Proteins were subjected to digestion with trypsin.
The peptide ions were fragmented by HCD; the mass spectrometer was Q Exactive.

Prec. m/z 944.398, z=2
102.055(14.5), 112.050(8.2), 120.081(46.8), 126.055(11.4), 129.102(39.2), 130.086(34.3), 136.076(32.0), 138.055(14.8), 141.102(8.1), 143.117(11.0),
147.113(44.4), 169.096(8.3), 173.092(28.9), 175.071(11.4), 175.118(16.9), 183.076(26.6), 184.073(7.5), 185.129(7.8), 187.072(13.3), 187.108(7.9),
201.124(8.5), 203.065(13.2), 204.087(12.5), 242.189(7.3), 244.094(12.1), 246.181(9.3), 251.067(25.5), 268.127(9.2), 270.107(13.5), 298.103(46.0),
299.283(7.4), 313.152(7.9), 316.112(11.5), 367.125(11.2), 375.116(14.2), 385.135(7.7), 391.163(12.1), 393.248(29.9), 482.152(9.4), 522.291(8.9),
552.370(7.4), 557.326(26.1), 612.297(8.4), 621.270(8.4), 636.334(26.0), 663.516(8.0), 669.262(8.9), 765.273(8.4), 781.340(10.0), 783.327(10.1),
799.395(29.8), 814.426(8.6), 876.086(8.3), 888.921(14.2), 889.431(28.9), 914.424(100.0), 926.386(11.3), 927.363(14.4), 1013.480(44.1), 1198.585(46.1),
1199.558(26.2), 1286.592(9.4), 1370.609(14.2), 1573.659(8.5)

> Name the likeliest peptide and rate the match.
EADSDGDGQVDYNEFVK [firm]

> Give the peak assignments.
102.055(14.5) [a1], 112.050(8.2) [none], 120.081(46.8) [immonium F], 126.055(11.4) [none], 129.102(39.2) [y1-H2O], 130.086(34.3) [y1-NH3], 136.076(32.0) [immonium Y], 138.055(14.8) [none], 141.102(8.1) [none], 143.117(11.0) [none],
147.113(44.4) [y1], 169.096(8.3) [none], 173.092(28.9) [a2], 175.071(11.4) [int DS-CO], 175.118(16.9) [none], 183.076(26.6) [b2-H2O], 184.073(7.5) [none], 185.129(7.8) [none], 187.072(13.3) [int AD], 187.108(7.9) [none],
201.124(8.5) [none], 203.065(13.2) [int DS], 204.087(12.5) [none], 242.189(7.3) [none], 244.094(12.1) [int NE], 246.181(9.3) [y2], 251.067(25.5) [none], 268.127(9.2) [none], 270.107(13.5) [none], 298.103(46.0) [b3-H2O],
299.283(7.4) [none], 313.152(7.9) [none], 316.112(11.5) [b3], 367.125(11.2) [none], 375.116(14.2) [int DSDG], 385.135(7.7) [b4-H2O], 391.163(12.1) [int NEF], 393.248(29.9) [y3], 482.152(9.4) [none], 522.291(8.9) [y4],
552.370(7.4) [none], 557.326(26.1) [none], 612.297(8.4) [none], 621.270(8.4) [none], 636.334(26.0) [y5], 663.516(8.0) [none], 669.262(8.9) [none], 765.273(8.4) [none], 781.340(10.0) [none], 783.327(10.1) [none],
799.395(29.8) [y6], 814.426(8.6) [none], 876.086(8.3) [none], 888.921(14.2) [none], 889.431(28.9) [none], 914.424(100.0) [y7], 926.386(11.3) [none], 927.363(14.4) [none], 1013.480(44.1) [y8], 1198.585(46.1) [y10],
1199.558(26.2) [none], 1286.592(9.4) [none], 1370.609(14.2) [y12], 1573.659(8.5) [none]